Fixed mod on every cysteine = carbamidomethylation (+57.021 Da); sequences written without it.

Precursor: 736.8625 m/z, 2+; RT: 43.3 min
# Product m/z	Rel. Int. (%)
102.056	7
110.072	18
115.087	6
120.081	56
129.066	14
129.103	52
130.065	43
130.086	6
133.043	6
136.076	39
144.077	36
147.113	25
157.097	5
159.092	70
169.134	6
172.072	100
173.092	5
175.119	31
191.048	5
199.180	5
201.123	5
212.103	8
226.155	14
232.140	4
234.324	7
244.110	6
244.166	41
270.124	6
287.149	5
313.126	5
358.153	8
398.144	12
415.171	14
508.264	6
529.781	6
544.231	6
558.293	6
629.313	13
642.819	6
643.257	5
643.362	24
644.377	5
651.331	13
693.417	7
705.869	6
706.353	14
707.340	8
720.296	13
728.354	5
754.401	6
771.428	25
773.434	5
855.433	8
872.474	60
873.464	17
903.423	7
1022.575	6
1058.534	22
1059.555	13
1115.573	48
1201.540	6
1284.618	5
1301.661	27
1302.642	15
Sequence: (carb)-QWGWTQGRWPK [0.99]
Modified residues: carbamylation on the N-terminus | Formula: C69H93N21O16 | Mass error: -0.3 ppm | Measured neutral mass: 1471.710 Da
Fragment ions:
172.072	b1
159.092	imm. W
872.474	y7
129.103	y1-H2O
1115.573	y9
244.166	y2
144.077	a1
1301.661	y10
147.113	y1
771.428	y6
643.362	y5
226.155	y2-H2O
415.171	b3
651.331	y10++
398.144	b3-NH3
358.153	b2
130.086	y1-NH3
558.293	y9++
642.819	y10-NH3++
244.110	int. WG
529.781	y8++
754.401	y6-NH3
1284.618	y10-NH3
728.354	p-NH3++

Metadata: Sample source (organism): Homo sapiens. Enzymatic digestion was performed using trypsin. Fragmentation technique: HCD.